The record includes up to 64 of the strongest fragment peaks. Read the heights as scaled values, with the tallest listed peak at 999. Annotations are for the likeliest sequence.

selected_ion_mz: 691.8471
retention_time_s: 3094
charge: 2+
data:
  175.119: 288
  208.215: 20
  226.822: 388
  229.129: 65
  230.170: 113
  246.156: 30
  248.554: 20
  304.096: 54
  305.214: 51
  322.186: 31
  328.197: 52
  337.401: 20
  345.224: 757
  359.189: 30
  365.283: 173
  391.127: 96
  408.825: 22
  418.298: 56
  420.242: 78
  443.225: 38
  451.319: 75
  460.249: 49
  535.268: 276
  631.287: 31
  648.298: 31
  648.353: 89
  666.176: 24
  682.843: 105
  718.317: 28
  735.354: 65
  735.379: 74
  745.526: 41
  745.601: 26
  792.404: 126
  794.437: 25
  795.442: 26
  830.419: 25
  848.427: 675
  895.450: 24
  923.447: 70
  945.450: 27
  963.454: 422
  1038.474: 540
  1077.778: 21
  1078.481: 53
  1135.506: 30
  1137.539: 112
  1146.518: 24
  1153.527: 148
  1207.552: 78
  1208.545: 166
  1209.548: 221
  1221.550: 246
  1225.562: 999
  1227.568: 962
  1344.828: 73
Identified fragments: y3 = 345.224, y8 = 848.427, b7 = 1038.474, y9 = 963.454, y1 = 175.119, b2 = 535.268, b5 = 792.404, b8 = 1137.539, precursor-H2O++ = 682.843, int(SGMD) = 391.127, b3 = 648.353, b1 = 420.242, b4 = 735.379, b6 = 923.447, y2-NH3 = 229.129, int(GMD) = 304.096, y3-NH3 = 328.197, tag ion = 305.214, y4 = 460.249, y4-NH3 = 443.225, y6-NH3 = 631.287, y2 = 246.156, y7-NH3 = 718.317, y9-H2O = 945.450, y8-H2O = 830.419, a6 = 895.450
Likeliest peptide: [TMTpro]-DDLSGMDVAR
Conf.: very strong
Mods: a TMTpro tag on the N-terminus | Precursor mass error: -2.6 ppm | Share of listed intensity explained: 50% | Cleavages seen: 9 of 9 | Neutral mass: 1381.680 Da | Order not shown by the fragments: none

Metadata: Digestion: trypsin. Spectra were acquired on Orbitrap Fusion Lumos.